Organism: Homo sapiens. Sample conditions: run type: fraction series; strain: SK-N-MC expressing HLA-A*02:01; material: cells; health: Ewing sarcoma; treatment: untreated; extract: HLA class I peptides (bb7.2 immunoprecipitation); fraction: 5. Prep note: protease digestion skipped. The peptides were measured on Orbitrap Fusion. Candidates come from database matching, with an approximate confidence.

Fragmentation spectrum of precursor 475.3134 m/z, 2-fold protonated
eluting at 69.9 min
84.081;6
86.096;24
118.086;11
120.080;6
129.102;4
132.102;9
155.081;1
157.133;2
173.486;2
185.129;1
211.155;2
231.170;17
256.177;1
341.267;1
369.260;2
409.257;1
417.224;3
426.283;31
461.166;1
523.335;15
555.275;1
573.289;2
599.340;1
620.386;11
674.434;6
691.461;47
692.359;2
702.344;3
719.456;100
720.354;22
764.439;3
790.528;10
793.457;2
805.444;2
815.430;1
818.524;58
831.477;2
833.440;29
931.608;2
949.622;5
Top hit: RVIGPPVVL - 99%
Modifications: none | Calculated mass: 948.6120 Da | Precursor mass error: +0.2 ppm | Bonds covered: 7 of 8 | Organism: Homo sapiens | Stretches of unproven order: R1-V2
Peak annotations:
132.102 → y1
231.170 → y2
256.177 → b2
369.260 → b3
426.283 → b4
523.335 → b5
620.386 → b6
719.456 → b7
818.524 → b8
409.257 → b4-NH3
341.267 → a3
691.461 → a7
790.528 → a8
949.622 → prec
155.081 → int GP
86.096 → imm. L/I